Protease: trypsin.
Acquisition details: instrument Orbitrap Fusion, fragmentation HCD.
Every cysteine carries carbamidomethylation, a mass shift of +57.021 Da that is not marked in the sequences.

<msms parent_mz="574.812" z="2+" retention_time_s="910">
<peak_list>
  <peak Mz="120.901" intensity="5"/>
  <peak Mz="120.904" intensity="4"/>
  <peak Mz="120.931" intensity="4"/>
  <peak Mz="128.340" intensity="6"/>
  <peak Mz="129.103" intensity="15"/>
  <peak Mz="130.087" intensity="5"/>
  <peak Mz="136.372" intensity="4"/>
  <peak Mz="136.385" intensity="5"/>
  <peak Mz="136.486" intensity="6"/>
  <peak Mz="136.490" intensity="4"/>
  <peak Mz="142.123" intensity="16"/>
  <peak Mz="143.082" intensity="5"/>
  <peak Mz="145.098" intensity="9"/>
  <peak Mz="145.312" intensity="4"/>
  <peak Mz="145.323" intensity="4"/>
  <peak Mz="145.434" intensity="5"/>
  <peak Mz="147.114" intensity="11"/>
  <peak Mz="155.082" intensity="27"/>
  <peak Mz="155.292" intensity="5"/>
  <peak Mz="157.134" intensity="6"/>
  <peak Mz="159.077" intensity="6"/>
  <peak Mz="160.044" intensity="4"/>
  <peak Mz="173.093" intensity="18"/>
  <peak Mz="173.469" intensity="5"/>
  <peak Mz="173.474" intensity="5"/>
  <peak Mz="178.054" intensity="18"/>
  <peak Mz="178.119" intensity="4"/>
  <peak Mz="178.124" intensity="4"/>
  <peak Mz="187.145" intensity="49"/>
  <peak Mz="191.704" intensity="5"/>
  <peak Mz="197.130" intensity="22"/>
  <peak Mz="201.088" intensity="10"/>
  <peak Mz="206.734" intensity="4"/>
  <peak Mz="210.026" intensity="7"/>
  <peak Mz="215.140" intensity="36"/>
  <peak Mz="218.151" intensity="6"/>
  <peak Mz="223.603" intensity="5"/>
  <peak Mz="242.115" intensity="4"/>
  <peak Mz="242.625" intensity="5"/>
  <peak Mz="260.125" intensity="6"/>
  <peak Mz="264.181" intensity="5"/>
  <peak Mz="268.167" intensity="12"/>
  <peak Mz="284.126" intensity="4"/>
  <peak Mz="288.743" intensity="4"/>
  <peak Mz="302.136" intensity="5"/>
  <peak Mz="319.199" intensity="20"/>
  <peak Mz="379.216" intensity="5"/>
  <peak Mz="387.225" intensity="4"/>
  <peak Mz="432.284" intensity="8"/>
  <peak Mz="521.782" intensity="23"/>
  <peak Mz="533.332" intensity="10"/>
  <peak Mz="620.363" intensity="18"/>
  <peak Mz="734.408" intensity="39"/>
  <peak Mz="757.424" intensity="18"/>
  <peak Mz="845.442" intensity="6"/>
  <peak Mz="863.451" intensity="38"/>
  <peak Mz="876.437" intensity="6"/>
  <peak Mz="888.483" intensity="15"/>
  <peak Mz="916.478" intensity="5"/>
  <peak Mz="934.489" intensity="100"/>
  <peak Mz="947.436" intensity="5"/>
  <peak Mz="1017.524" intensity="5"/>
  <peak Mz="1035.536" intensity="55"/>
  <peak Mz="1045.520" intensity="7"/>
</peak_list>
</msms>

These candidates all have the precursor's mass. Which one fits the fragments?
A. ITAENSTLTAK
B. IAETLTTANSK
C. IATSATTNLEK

The answer is A. The b and y ions that match come to 11 for A, 3 for B and 3 for C.

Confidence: 99%
Marked peaks: 129.103 [y1-H2O], 130.087 [y1-NH3], 145.098 [TA-CO internal], 147.114 [y1], 155.082 [TA-H2O internal], 173.093 [TA internal], 187.145 [a2], 197.130 [b2-H2O], 201.088 [AE internal], 215.140 [b2], 218.151 [y2], 268.167 [b3-H2O], 284.126 [TAE-H2O internal], 302.136 [TAE internal], 319.199 [y3], 387.225 [TLTA internal], 432.284 [y4], 533.332 [y5], 620.363 [y6], 734.408 [y7], 845.442 [y8-H2O], 863.451 [y8], 916.478 [y9-H2O], 934.489 [y9], 1017.524 [y10-H2O], 1035.536 [y10]